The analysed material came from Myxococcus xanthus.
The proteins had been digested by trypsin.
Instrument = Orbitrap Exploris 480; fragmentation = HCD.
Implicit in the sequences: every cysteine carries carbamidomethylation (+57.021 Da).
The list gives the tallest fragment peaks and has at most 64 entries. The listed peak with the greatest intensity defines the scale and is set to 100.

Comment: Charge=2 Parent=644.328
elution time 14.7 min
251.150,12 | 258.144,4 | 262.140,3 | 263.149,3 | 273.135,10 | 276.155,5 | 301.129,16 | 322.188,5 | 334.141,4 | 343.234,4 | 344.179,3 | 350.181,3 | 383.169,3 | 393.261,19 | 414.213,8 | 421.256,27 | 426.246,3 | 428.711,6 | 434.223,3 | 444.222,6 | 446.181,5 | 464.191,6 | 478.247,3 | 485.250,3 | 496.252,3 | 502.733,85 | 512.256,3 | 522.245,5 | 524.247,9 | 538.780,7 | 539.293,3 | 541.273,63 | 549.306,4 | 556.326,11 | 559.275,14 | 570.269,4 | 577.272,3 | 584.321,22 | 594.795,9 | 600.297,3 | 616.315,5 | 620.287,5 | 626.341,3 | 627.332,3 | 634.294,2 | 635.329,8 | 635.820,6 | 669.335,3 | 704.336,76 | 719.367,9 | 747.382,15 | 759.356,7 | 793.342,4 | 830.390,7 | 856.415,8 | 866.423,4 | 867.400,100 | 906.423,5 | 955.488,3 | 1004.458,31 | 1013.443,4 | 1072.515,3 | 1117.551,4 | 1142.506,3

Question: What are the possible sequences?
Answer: VAIHYYPPRGD (99%)

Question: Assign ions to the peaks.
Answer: {"y7": 867.400, "y8^2": 502.733, "y6": 704.336, "y5": 541.273, "y8": 1004.458, "b4": 421.256, "b5": 584.321, "a4": 393.261, "int HY": 301.129, "b6": 747.382, "y9^2": 559.275, "int IH": 251.150, "a5": 556.326, "int HY-CO": 273.135, "y10^2": 594.795, "y5-NH3": 524.247, "int IHY": 414.213, "p-H2O^2": 635.329, "p-NH3^2": 635.820, "y4": 444.222, "int HYY": 464.191, "int AIH": 322.188, "y9": 1117.551, "int AIHY": 485.250}

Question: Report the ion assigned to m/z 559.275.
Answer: The signal at m/z 559.275 corresponds to y9^2, namely the last 9 residues (IHYYPPRGD), charge 2+.

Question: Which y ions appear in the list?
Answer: y4, y5, y6, y7, y8, y9 and y10.

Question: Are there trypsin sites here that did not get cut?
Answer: 1 (after R9).